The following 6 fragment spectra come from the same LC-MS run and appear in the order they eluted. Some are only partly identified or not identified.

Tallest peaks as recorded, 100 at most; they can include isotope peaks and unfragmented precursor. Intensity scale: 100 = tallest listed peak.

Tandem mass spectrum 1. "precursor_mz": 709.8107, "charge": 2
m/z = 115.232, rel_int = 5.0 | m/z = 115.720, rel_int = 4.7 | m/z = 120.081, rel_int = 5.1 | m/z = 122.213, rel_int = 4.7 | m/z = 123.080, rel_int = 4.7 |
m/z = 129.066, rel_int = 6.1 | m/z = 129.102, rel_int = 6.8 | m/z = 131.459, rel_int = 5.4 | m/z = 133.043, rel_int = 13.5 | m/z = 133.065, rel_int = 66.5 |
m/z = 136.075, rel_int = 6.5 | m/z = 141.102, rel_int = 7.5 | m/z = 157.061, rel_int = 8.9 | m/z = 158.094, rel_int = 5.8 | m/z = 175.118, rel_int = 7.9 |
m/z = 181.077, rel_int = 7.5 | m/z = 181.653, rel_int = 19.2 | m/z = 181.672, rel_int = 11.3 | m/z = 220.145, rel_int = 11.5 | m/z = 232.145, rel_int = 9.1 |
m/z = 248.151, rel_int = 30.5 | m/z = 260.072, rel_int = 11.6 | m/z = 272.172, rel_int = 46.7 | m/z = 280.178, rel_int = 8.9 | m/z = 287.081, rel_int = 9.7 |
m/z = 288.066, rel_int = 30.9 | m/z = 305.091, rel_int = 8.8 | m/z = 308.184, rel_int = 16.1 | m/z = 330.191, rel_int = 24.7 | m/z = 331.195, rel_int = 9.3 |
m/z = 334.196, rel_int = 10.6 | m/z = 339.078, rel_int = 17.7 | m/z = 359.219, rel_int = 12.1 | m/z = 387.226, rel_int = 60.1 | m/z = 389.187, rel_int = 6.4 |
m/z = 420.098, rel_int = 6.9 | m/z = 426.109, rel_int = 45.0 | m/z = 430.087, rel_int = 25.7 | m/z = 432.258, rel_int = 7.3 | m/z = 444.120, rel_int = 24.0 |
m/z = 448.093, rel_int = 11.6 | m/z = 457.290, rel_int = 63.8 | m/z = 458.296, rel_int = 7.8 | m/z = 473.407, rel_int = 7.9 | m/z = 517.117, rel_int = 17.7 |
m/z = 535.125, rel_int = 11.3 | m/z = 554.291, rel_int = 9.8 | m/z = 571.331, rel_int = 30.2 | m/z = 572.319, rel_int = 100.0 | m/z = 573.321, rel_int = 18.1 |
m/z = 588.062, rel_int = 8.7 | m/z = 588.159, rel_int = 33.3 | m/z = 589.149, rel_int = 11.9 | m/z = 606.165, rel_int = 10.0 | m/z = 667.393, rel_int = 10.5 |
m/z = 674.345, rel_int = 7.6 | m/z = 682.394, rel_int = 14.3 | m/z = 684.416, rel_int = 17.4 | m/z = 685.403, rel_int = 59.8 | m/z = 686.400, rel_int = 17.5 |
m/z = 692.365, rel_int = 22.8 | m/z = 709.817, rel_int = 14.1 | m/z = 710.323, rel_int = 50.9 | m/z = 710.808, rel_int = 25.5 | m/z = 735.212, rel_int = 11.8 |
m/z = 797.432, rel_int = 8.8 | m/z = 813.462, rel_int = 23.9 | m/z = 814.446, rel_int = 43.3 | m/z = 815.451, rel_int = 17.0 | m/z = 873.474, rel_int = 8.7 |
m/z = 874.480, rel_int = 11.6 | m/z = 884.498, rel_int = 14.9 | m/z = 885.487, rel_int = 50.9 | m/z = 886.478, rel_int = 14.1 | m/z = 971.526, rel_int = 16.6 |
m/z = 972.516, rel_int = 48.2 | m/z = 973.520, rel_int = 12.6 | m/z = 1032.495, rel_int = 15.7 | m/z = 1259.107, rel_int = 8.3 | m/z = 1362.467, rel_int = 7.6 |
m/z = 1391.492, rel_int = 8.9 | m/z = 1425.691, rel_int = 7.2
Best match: C[+39.9949]GSC[+57.0215]SAEINGKPR
Conf.: 0.70
Alternative assignments: another sequence or form [0.30]
Assignments: 457.290 -> y4, 272.172 -> y2, 588.159 -> b6-H2O, 288.066 -> b3, 571.331 -> y5, 430.087 -> b4-H2O, 813.462 -> y7, 517.117 -> b5-H2O, 684.416 -> y6, 971.526 -> y9, 884.498 -> y8, 709.817 -> precursor++, 133.043 -> imm C(cam), 735.212 -> b7, 448.093 -> b4, 260.072 -> a3, 535.125 -> b5, 334.196 -> y6-NH3++, 667.393 -> y6-NH3, 606.165 -> b6, 287.081 -> internal GSC[+57.0215]-H2O, 305.091 -> internal GSC[+57.0215], 175.118 -> y1, 458.296 -> y4 isotope, 420.098 -> a4, 158.094 -> y1-NH3

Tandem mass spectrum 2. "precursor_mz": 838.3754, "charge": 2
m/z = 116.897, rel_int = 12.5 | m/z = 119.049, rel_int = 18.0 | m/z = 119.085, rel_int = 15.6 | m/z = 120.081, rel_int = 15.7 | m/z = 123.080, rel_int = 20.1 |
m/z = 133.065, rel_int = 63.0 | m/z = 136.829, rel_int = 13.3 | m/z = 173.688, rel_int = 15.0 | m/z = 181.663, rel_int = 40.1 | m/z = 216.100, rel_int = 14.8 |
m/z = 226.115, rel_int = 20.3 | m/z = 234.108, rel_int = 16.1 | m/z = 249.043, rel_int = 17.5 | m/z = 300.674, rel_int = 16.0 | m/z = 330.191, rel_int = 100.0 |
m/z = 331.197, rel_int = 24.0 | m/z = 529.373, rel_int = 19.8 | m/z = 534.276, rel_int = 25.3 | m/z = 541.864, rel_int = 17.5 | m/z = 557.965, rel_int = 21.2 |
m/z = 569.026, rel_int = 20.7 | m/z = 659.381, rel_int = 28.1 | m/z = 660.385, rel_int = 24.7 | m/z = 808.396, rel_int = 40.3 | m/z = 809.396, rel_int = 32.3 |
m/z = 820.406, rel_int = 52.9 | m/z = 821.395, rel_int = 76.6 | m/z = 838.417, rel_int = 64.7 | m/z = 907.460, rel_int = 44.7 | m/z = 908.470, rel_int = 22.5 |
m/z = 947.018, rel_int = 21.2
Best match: LHDAASNVVGM[+15.9949]SDQQS selected as M+1
Conf.: 0.60
Alternative assignments: another sequence or form [0.40]
Assignments: 907.460 -> b9, 808.396 -> b8, 809.396 -> b8 isotope, 908.470 -> b9 isotope, 234.108 -> y2, 216.100 -> y2-H2O

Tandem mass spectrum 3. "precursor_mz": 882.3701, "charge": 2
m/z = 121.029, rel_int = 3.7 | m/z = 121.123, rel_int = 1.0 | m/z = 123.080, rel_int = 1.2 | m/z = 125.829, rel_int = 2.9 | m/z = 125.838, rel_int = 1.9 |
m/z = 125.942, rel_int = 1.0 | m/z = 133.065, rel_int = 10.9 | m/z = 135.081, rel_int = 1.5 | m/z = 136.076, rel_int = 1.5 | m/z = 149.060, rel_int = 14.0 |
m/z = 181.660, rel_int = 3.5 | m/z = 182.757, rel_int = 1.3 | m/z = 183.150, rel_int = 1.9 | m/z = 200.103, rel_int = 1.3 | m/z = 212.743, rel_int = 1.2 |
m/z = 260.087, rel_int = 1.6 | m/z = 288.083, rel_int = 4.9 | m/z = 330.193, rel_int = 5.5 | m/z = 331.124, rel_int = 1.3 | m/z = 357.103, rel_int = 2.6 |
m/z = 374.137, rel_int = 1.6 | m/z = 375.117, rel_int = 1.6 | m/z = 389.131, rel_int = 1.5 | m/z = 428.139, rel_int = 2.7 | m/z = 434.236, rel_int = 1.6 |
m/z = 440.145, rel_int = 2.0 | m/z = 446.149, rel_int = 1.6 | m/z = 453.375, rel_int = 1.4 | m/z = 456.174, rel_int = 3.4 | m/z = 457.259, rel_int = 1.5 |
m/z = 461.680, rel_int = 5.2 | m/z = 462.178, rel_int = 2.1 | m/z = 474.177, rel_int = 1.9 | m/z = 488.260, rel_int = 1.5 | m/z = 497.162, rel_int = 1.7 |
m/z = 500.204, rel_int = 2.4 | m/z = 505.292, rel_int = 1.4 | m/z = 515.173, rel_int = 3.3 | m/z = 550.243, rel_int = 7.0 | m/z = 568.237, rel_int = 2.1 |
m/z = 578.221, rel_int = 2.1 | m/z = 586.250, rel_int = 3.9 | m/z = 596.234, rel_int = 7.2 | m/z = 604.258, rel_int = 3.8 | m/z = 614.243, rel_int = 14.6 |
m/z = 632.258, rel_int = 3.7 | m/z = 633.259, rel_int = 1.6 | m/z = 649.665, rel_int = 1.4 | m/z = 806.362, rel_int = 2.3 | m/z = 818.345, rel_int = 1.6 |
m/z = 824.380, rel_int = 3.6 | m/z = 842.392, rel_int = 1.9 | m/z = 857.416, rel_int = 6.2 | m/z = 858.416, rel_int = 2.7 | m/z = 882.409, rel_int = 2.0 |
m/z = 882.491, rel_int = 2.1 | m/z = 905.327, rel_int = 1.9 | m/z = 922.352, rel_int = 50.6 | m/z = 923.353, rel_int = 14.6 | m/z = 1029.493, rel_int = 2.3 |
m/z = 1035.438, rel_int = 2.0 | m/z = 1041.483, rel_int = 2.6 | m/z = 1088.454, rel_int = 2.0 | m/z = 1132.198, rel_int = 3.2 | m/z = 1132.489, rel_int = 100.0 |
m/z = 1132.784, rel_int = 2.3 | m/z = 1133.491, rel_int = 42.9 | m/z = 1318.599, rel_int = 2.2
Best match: GTN[+0.9840]GDSVPIPC[+57.0215]DTC[+57.0215]GGR
Conf.: 0.85
Alternative assignments: another sequence or form [0.15]
Monoisotopic mass: 1762.7250 Da
Explained intensity: 69%
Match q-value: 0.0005
Taxon: Mycobacterium tuberculosis
Order taken from the database: G1-G4, S6-V7, P10-D12, T13-R17
Assignments: 1132.489 -> y10, 922.352 -> y8, 1133.491 -> y10 isotope, 614.243 -> b7-H2O, 923.353 -> y8 isotope, 550.243 -> y5, 461.680 -> y8++, 288.083 -> internal N[+0.9840]GD, 604.258 -> a7, 632.258 -> b7, 824.380 -> b9-H2O, 515.173 -> b6-H2O, 428.139 -> b5-H2O, 1318.599 -> y12, 462.178 -> y8++ isotope, 1035.438 -> y9, 842.392 -> b9, 905.327 -> y8-NH3, 446.149 -> b5, 633.259 -> b7 isotope, 260.087 -> internal GDS, 375.117 -> internal N[+0.9840]GDS, 389.131 -> internal TN[+0.9840]GD, 331.124 -> b4

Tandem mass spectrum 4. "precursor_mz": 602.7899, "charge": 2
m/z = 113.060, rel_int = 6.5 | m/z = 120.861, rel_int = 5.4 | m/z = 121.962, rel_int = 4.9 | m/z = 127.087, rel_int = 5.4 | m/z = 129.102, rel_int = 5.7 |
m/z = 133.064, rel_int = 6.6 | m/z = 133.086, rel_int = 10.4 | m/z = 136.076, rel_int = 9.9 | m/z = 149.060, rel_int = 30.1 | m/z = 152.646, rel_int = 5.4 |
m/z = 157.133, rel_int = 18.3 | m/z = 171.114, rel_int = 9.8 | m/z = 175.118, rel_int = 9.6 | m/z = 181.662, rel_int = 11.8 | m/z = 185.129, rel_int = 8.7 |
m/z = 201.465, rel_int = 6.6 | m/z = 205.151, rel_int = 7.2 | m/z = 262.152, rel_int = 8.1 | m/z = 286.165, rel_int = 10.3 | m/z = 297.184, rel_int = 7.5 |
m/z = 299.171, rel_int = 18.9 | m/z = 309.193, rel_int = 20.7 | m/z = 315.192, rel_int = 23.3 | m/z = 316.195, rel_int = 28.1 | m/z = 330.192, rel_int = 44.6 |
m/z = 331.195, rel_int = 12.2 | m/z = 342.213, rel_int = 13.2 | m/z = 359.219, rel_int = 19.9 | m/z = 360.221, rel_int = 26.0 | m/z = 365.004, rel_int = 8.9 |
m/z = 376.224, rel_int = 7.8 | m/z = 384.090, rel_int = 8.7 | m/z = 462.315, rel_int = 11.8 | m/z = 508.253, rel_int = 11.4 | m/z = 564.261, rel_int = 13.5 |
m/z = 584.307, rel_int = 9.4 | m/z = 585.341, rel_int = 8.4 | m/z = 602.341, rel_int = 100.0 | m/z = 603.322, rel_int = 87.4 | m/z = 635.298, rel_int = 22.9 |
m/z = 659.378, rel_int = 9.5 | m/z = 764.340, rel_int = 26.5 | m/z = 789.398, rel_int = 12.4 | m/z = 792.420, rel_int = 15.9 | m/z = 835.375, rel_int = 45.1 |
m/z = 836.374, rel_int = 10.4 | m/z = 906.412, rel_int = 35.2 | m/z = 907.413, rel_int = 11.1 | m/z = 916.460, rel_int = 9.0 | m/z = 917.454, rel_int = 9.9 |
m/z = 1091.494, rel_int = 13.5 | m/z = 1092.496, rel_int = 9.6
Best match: IGQAAEAMGNSR
Conf.: 0.99
Alternative assignments: none found
Monoisotopic mass: 1203.5666 Da
Explained intensity: 26%
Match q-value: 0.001
Taxon: Mycobacterium tuberculosis
Cleavage: one end was not made by the enzyme
Order taken from the database: M8-N10
Assignments: 835.375 -> y8, 906.412 -> y9, 764.340 -> y7, 635.298 -> y6, 299.171 -> b3, 564.261 -> y5, 1091.494 -> y11, 907.413 -> y9 isotope, 836.374 -> y8 isotope, 171.114 -> b2, 1092.496 -> y11 isotope, 175.118 -> y1, 262.152 -> y2

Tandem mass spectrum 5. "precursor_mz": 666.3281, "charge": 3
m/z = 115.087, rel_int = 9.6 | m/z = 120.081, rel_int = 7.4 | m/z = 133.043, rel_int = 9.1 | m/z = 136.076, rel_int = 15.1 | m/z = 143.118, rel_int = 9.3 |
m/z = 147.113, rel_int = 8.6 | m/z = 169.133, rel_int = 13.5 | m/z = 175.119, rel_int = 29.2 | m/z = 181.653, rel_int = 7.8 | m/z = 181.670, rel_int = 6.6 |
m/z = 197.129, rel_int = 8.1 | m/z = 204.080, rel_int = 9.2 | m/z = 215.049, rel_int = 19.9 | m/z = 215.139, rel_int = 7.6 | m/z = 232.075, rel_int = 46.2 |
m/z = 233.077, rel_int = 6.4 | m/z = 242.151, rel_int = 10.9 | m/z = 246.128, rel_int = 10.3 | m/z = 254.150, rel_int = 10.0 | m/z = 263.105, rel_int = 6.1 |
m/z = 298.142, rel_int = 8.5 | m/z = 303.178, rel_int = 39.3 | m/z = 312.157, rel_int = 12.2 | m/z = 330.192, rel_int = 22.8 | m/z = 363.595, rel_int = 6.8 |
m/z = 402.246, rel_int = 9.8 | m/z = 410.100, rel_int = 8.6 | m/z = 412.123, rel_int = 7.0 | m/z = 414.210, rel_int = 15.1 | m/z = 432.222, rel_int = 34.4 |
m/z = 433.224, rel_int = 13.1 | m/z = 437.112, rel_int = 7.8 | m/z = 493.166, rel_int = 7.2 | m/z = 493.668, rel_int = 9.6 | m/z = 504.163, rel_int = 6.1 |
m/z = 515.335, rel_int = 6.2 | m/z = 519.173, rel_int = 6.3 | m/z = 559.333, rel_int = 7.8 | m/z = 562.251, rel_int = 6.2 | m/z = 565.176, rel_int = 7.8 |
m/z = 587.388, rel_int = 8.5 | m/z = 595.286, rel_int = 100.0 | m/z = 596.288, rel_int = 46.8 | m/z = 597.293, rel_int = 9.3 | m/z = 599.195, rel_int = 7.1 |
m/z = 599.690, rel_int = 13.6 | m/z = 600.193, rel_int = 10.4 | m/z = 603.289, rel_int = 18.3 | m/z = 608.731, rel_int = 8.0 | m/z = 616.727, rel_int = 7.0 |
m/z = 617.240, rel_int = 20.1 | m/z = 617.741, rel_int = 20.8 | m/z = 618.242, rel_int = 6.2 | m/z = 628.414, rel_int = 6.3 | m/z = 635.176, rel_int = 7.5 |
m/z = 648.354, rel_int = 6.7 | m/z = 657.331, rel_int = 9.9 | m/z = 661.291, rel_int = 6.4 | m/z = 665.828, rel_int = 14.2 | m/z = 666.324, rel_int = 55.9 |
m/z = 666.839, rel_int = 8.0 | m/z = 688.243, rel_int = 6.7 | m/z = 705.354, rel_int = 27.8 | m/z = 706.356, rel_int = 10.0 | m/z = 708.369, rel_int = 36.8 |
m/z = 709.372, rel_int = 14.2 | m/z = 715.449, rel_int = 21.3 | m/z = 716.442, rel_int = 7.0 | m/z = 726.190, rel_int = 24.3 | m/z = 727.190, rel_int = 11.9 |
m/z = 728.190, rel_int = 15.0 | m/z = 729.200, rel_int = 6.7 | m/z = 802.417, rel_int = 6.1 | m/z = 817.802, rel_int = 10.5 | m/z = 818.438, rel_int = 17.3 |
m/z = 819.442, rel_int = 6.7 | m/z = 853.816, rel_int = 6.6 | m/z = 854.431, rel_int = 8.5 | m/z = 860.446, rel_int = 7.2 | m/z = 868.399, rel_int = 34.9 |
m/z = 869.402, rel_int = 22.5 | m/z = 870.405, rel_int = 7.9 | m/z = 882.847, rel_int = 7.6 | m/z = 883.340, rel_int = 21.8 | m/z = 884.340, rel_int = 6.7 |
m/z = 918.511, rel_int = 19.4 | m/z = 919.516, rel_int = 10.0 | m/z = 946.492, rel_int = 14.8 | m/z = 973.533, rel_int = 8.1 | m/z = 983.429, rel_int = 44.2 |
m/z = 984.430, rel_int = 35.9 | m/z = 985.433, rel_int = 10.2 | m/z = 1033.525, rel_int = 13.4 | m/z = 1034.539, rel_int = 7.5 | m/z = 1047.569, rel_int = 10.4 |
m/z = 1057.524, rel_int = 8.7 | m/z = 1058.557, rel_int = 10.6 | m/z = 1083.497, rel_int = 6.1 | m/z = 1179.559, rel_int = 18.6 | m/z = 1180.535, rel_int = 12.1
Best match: TM[+15.9949]AELNSSLSQLNSTVER selected as M+1
Conf.: 0.90
Alternative assignments: none found
Monoisotopic mass: 1994.9579 Da
Explained intensity: 9%
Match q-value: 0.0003
Taxon: Mycobacterium tuberculosis
Order taken from the database: T1-L5, N6-L9, N13-E17
Assignments: 175.119 -> y1, 705.354 -> y6, 818.438 -> y7, 946.492 -> y8, 1033.525 -> y9, 706.356 -> y6 isotope, 819.442 -> y7 isotope, 562.251 -> b5

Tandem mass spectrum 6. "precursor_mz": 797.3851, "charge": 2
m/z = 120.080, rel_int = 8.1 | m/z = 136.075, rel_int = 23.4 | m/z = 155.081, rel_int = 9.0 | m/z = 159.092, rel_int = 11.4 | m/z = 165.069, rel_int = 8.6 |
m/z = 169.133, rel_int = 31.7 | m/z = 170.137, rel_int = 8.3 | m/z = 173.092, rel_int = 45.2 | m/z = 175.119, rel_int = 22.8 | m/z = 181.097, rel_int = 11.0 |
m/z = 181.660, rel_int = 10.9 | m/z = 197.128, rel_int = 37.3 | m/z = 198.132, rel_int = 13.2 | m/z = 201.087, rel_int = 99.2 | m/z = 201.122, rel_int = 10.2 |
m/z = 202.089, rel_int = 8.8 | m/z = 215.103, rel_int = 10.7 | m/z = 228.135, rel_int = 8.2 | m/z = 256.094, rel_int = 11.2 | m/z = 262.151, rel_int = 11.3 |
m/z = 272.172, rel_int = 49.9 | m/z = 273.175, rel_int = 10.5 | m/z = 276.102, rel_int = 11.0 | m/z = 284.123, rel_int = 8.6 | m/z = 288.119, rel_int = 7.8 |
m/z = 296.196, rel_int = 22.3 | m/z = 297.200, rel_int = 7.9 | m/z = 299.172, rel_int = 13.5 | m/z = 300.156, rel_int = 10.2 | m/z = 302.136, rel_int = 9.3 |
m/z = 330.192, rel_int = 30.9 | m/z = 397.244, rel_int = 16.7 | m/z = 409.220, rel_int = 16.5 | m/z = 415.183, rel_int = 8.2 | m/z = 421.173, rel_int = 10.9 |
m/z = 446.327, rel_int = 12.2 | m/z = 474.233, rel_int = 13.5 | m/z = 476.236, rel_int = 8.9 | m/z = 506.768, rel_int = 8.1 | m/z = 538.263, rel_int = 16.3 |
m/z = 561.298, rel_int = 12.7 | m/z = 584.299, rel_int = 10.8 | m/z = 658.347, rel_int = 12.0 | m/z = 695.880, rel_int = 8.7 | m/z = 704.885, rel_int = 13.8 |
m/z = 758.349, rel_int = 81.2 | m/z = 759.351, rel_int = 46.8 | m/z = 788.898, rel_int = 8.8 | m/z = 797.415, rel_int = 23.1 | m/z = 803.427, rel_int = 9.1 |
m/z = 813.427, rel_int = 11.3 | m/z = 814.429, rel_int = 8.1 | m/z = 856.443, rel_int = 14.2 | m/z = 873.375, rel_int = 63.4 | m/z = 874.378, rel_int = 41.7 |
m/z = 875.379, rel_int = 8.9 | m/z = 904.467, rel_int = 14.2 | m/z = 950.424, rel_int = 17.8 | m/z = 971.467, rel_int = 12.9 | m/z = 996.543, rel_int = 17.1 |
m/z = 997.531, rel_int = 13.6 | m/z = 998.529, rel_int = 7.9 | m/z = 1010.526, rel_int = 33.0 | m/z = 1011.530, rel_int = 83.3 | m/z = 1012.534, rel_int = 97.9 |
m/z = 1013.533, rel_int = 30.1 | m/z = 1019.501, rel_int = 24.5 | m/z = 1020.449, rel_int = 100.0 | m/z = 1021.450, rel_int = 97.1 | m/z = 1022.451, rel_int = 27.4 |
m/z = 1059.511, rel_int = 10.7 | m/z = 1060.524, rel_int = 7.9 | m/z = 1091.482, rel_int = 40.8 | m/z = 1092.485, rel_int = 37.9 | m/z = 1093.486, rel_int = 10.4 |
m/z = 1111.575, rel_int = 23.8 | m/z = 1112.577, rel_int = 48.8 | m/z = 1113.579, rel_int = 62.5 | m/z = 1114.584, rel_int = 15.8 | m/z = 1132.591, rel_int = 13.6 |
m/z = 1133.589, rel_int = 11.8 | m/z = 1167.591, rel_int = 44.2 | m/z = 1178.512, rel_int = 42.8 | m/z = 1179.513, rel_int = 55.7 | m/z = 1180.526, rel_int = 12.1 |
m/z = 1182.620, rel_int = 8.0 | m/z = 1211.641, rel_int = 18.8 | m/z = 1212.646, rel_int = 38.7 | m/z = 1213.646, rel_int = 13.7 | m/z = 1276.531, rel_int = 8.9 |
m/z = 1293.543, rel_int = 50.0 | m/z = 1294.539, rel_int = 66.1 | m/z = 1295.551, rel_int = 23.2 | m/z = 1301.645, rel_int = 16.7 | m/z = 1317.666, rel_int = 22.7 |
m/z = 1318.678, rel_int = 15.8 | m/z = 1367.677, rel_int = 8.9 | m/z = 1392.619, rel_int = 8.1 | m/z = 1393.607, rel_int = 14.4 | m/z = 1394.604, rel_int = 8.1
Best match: M[+15.9949]QGQLDTELSELGR selected as M+1
Conf.: 0.90
Alternative assignments: none found
Monoisotopic mass: 1591.7512 Da
Explained intensity: 7%
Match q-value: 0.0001
Taxon: Mycobacterium tuberculosis
Order taken from the database: M1-Q2, G3-Q4, E8-L9, S10-G13
Assignments: 1019.501 -> y9, 175.119 -> y1, 1317.666 -> y12, 1318.678 -> y12 isotope, 904.467 -> y8, 1132.591 -> y10, 561.298 -> y5, 1133.589 -> y10 isotope, 276.102 -> b2, 803.427 -> y7

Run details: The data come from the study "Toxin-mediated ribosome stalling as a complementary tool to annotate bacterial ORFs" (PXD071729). This one is from Mycobacterium tuberculosis H37Rv. The digesting enzyme was trypsin. For these measurements the instrument was Orbitrap Eclipse.